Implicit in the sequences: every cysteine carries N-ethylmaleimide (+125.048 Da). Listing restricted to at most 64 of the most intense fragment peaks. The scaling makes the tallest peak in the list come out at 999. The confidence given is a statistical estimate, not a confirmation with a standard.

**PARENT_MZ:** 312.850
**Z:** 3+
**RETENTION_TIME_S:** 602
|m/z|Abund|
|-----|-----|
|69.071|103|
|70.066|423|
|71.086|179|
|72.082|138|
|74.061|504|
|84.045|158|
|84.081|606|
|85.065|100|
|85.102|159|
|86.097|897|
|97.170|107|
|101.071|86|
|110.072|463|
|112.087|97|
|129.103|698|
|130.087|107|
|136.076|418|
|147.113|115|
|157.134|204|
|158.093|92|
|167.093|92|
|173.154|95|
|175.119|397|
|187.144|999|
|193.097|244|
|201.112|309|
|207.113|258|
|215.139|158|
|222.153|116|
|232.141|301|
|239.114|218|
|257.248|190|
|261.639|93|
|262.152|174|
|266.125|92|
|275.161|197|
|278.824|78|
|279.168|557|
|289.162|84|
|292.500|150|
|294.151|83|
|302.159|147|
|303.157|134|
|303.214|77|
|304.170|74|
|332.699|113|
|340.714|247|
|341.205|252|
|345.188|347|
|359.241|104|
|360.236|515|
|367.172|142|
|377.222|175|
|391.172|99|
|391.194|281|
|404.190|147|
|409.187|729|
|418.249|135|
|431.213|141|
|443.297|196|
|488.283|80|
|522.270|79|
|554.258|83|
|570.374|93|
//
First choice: THQPIKGR, very strong
Elemental formula: C40H69N15O11
Intensity explained: 40%
Source protein: DNA-directed RNA polymerase I subunit RPA2 (Polr1B, P20028)
Taxon: Drosophila melanogaster
Order taken from the database: P4-I5
Matched peaks: 175.119 = y1; 232.141 = y2; 360.236 = y3; 570.374 = y5; 418.249 = y7²⁺; 279.168 = y7³⁺; 239.114 = b2; 367.172 = b3; 158.093 = y1-NH3; 341.205 = y6-NH3²⁺; 74.061 = a1; 70.066 = immonium P; 84.045 = immonium Q-NH3; 84.081 = immonium K-NH3; 86.097 = immonium L/I; 101.071 = immonium Q; 110.072 = immonium H; 112.087 = immonium R-NH3

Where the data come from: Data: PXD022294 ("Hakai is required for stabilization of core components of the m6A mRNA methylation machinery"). The sample under study is from Drosophila melanogaster. Recorded for this sample: strain: S2R+; material: cells; genotype: control knockdown (lacZ dsRNA). The proteins had been digested by trypsin. The fragmentation method was HCD, and the measurements were made on Q Exactive Plus.